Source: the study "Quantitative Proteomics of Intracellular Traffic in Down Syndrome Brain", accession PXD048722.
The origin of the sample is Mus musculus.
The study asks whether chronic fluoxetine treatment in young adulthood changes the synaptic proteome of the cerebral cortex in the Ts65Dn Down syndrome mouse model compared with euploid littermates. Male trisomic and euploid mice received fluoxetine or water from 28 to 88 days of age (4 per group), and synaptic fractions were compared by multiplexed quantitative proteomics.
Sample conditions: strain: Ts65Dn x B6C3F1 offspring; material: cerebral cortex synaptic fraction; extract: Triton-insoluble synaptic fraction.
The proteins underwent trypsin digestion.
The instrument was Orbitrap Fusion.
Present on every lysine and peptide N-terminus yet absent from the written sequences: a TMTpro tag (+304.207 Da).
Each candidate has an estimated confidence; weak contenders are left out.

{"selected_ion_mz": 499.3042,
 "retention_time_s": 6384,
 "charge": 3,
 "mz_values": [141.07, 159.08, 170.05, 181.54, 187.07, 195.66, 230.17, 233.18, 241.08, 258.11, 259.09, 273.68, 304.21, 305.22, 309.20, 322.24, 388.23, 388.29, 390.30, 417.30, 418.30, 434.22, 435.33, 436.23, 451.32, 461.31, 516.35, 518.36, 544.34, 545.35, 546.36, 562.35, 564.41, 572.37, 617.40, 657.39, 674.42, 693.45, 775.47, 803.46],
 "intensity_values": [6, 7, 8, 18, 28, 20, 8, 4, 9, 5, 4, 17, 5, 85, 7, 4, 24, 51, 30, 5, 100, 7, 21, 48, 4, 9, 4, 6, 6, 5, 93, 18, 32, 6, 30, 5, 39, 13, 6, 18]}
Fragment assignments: 564.41 (y2), 693.45 (y3), 418.30 (b1), 546.36 (b2), 617.40 (b3), 674.42 (b4), 803.46 (b5), 657.39 (b4-NH3), 390.30 (a1), 518.36 (a2), 775.47 (a5), 159.08 (int(GE-CO)), 187.07 (int(GE)), 241.08 (int(EE-H2O)), 258.11 (int(AGE)), 259.09 (int(EE)), 544.34 (int(EK-H2O)), 562.35 (int(EK)), 305.22 (cleaved tag)
Top candidate: IQAGEEKL
Reliability: confident, 99%
Theoretical neutral mass: 1494.8903 Da
Mass error: +0.3 ppm
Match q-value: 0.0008
Residues whose order the peaks leave open: K7-L8